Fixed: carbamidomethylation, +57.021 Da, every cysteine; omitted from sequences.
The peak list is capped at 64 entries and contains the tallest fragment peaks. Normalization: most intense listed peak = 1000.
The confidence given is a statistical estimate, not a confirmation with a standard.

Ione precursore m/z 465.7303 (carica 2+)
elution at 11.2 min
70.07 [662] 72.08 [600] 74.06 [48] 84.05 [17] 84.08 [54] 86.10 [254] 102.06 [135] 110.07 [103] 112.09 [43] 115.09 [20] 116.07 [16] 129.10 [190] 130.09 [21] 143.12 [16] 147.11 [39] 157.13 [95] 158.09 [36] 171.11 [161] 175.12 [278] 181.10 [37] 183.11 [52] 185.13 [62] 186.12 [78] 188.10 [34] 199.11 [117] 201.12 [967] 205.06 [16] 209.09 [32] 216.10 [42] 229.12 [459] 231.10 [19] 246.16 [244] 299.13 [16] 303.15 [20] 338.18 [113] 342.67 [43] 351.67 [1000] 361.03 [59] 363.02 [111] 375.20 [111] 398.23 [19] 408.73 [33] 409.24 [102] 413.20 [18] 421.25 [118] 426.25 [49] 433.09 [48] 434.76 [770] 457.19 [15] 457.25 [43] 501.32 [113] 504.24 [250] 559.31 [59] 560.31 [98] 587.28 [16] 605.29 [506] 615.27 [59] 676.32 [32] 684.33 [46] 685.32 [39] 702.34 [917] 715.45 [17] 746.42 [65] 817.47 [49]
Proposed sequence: VEPTEEAR [firm]
Mods: none
Calculated monoisotopic mass: 929.4454 Da
Matched intensity: 68%
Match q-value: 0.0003
Protein: DNA-directed RNA polymerase subunit beta' (rpoC, Q0RRS9)
Protein's organism: Frankia alni
Assignments:
P immonium 70.07
V immonium 72.08
T immonium 74.06
E-H2O immonium 84.05
E immonium 102.06
R-NH3 immonium 112.09
y1-NH3 158.09
int PT-CO 171.11
y1 175.12
int PT-H2O 181.10
int PT 199.11
a2 201.12
b2 229.12
int TE 231.10
y2 246.16
y5++ 303.15
y6-H2O++ 342.67
y6++ 351.67
y3 375.20
int EPTE 457.19
y4 504.24
y5-H2O 587.28
y5 605.29
y6-H2O 684.33
y6 702.34

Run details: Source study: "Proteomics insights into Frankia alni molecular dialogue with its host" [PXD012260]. The sample originates from Frankia alni ACN14a. Experimental condition: strain: ACN14a. enzyme=trypsin. Instrument = Q Exactive.